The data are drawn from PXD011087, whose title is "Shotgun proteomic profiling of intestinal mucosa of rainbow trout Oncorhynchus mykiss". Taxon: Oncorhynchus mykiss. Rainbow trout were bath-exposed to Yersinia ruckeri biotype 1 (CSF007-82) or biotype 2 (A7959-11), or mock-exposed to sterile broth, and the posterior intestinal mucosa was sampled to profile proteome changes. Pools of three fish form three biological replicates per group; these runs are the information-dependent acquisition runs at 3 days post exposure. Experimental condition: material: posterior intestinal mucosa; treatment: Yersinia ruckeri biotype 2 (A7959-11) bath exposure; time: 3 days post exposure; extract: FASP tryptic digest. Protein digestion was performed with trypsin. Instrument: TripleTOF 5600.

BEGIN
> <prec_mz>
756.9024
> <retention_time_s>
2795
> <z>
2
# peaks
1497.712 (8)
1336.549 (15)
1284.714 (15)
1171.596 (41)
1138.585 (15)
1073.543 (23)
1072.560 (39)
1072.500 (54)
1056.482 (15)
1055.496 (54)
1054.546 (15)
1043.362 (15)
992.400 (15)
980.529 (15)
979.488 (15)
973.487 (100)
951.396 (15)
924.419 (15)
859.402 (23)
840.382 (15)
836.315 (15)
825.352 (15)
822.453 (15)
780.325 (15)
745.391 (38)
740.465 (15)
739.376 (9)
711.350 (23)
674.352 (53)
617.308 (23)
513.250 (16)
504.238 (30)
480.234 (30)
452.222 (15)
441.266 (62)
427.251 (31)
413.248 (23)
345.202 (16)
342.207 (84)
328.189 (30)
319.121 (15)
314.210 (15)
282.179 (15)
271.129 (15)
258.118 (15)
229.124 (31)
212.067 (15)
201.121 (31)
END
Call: LDIVVNNAGINNEK
Confidence: 99%
Other contenders: none
Elemental formula: C64H109N19O23
Intensity explained: 53%
Cleavages seen: 7 of 13
Residues whose order the peaks leave open: L1-D2, G9-I10, N11-K14
Peak identities: 201.12 a2 | 229.12 b2 | 314.21 a3 | 328.19 internal DIV | 342.21 b3 | 441.27 b4 | 504.24 y4 | 674.35 y6 | 745.39 y7 | 822.45 b8-NH3 | 973.49 y9 | 1054.55 y10-H2O | 1055.50 y10-NH3 | 1072.56 y10 | 1171.60 y11 | 1284.71 y12